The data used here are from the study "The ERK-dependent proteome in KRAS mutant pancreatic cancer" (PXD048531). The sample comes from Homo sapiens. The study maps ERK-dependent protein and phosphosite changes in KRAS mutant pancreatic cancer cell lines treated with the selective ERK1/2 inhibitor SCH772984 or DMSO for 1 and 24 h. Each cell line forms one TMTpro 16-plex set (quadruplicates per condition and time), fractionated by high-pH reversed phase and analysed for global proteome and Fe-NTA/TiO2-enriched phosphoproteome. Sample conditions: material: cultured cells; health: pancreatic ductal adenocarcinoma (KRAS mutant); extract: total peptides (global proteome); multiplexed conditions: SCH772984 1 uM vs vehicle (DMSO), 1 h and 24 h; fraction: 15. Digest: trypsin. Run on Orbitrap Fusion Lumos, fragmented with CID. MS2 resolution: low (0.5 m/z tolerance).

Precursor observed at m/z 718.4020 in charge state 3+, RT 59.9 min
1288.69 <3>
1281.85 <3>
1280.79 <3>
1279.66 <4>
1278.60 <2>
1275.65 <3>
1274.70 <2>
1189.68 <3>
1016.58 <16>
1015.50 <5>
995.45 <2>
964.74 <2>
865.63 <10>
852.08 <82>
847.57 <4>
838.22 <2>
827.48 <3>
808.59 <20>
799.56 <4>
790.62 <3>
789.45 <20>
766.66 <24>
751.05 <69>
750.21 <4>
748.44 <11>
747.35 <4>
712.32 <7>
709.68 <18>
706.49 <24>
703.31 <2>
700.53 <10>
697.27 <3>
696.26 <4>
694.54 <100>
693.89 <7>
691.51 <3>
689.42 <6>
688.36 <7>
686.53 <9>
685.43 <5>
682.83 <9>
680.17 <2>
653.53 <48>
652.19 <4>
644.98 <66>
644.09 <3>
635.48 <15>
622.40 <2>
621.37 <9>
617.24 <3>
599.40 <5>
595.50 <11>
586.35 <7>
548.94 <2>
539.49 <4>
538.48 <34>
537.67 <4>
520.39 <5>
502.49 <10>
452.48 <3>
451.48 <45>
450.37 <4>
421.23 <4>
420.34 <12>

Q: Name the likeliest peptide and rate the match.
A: (+304.21)-SQTPAPSSEVVLDSK(+304.21) [confident]

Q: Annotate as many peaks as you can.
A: 451.48 = y1+; 538.48 = y2+; 653.53 = y3+; 766.66 = y4+; 865.63 = y5+; 964.74 = y6+; 682.83 = y10++; 621.37 = b3+; 789.45 = b5+; 1189.68 = b9+; 595.50 = b9++; 1288.69 = b10+; 644.98 = b10++; 694.54 = b11++; 751.05 = b12++; 852.08 = b14++; 635.48 = y3-H2O+; 748.44 = y4-H2O+; 847.57 = y5-H2O+; 709.68 = y11-H2O++; 502.49 = b2-H2O+; 700.53 = b4-H2O+; 808.59 = b13++ or y13-H2O++; 452.48 = y1+ 13C; 539.49 = y2+ 13C; 622.40 = b3+ 13C; 790.62 = b5+ 13C

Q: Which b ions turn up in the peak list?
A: b3, b5, b9, b10, b11, b12 and b14.